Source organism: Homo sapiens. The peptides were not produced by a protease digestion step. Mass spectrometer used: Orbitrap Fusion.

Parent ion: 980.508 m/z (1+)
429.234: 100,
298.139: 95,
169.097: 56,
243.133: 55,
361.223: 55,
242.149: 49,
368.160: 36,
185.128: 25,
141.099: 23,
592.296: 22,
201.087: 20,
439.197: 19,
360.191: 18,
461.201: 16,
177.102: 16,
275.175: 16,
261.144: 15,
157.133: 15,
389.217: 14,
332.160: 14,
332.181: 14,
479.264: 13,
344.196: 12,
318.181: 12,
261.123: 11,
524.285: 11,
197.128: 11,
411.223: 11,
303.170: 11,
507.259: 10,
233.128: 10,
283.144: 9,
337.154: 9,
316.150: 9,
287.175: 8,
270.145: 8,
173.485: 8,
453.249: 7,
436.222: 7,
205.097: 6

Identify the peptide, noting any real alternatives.
ALGFYPAEI (almost certain)

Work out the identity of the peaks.
157.13 a2 | 185.13 b2 | 242.15 b3 | 243.13 y2-H2O | 261.14 y2 | 298.14 internal-PAE | 318.18 internal-LGF | 332.16 internal-YPA | 332.18 y3 | 361.22 a4 | 368.16 internal-GFY | 389.22 b4 | 411.22 y4-H2O | 429.23 y4 | 461.20 internal-YPAE | 592.30 y5

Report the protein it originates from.
HLA class I histocompatibility antigen, A alpha chain (HLA-A, P04439), residues 229 to 237 (shared; other genes: 6).

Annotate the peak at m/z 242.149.
m/z 242.149 is identified as b3, representing the first 3 residues (ALG), charge 1+.

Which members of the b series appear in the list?
b2, b3 and b4.